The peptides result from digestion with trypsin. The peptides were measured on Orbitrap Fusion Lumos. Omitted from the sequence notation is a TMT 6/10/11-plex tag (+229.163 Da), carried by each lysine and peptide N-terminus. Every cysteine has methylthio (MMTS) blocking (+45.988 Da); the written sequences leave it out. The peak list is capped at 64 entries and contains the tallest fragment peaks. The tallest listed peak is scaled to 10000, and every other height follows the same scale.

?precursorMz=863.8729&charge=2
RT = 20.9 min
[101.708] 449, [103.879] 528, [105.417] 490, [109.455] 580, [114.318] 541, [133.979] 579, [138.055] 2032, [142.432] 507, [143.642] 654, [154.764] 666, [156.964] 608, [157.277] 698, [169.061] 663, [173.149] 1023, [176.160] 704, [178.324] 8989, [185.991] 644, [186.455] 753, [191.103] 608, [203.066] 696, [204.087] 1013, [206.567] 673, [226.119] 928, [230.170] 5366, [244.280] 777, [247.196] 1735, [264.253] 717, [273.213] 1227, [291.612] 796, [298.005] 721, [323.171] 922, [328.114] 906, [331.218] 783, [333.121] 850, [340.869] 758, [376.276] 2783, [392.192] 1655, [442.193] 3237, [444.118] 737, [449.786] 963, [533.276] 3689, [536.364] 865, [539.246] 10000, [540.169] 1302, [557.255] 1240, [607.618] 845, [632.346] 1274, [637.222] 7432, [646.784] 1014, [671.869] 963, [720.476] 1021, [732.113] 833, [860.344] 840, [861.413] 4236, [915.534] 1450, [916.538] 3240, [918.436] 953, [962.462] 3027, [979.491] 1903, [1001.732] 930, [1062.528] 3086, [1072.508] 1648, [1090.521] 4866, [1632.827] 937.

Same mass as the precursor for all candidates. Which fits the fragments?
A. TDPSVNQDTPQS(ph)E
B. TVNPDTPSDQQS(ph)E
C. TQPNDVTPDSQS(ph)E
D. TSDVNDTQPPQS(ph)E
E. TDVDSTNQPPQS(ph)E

TSDVNDTQPPQS(ph)E, candidate D. For the b and y ions, the match counts are 2 for A, 1 for B, 1 for C, 8 for D and 5 for E.

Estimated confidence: 0.99
Fragment assignments:
* 230.170 = whole tag
* 323.171 = internal-QPP
* 331.218 = b1
* 442.193 = y4-H3PO4
* 533.276 = b3
* 539.246 = y5-H3PO4
* 540.169 = y4
* 632.346 = b4
* 637.222 = y5
* 861.413 = b6
* 962.462 = b7
* 1062.528 = a8
* 1072.508 = b8-H2O
* 1090.521 = b8